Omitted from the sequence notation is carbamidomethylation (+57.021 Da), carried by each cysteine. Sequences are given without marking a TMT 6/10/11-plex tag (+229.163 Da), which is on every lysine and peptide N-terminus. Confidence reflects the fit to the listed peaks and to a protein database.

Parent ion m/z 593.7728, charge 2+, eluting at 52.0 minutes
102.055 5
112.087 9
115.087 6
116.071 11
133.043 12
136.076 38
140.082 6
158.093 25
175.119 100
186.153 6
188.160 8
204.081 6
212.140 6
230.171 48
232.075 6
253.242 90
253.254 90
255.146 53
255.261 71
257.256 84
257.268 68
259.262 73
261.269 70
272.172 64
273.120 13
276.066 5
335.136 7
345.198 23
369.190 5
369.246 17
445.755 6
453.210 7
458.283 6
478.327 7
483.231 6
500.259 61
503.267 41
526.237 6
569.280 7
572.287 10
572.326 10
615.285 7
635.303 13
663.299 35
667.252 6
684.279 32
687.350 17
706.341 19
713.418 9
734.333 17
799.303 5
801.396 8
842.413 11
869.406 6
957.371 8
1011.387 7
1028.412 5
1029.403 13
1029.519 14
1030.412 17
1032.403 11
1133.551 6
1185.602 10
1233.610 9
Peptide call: GTDCAYDR (prob. 99%)
Modifications: only the fixed ones
Calculated mass: 1185.5287 Da
Precursor error: +2.0 ppm
Share of listed intensity explained: 28%
Cleavages seen: 5 of 7
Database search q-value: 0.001
From protein: Deoxyribonuclease-1-like protein (MGAL_10B007991, A0A8B6C1P9)
Organism: Mytilus galloprovincialis
Precursor neutral mass: 1185.531 Da
Order not fixed by the main ion series: G1-T2, Y6-D7
Marked peaks: y1 (175.119), y3 (453.210), y5 (684.279), y6 (799.303), b3 (503.267), b4 (663.299), b5 (734.333), y1-NH3 (158.093), y2-NH3 (273.120), y5-NH3 (667.252), a4 (635.303), a5 (706.341), imm. R-NH3 (112.087), imm. C(cam) (133.043), imm. Y (136.076), cleaved tag (230.171)

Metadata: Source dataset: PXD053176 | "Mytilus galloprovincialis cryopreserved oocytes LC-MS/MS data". The sample was prepared from Mytilus galloprovincialis. The digesting enzyme was trypsin. Run on LTQ Orbitrap Elite.